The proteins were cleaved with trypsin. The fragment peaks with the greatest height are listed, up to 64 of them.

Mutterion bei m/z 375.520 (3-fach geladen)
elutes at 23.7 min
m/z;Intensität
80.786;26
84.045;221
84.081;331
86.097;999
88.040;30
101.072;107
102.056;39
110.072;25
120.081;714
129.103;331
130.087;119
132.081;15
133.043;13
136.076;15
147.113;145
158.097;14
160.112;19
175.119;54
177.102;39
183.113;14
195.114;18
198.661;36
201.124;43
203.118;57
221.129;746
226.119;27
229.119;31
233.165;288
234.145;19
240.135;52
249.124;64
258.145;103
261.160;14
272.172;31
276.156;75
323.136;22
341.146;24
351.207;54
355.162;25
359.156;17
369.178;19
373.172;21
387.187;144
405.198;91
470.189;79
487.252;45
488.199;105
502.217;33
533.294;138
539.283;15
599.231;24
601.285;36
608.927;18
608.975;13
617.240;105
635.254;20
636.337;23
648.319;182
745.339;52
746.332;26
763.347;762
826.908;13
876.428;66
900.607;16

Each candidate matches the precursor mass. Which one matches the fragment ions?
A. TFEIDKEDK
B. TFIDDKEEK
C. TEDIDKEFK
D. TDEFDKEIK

Candidate B, TFIDDKEEK.

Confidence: near certain
Assignments: 86.097 Imm-L/I | 763.347 y6 | 221.129 a2 | 120.081 Imm-F | 84.081 Imm-K-NH3 | 129.103 y1-H2O | 233.165 int. FI-CO | 84.045 Imm-E-H2O | 648.319 y5 | 147.113 y1 | 387.187 y3-H2O | 533.294 y4 | 130.087 y1-NH3 | 488.199 int. DDKE | 258.145 y2-H2O | 405.198 y3 | 276.156 y2 | 876.428 y7 | 249.124 b2 | 745.339 y6-H2O | 201.124 int. ID-CO | 102.056 Imm-E | 502.217 int. DKEE | 229.119 int. ID | 88.040 Imm-D | 373.172 y6-H2O^2 | 359.156 int. DDK | 261.160 int. FI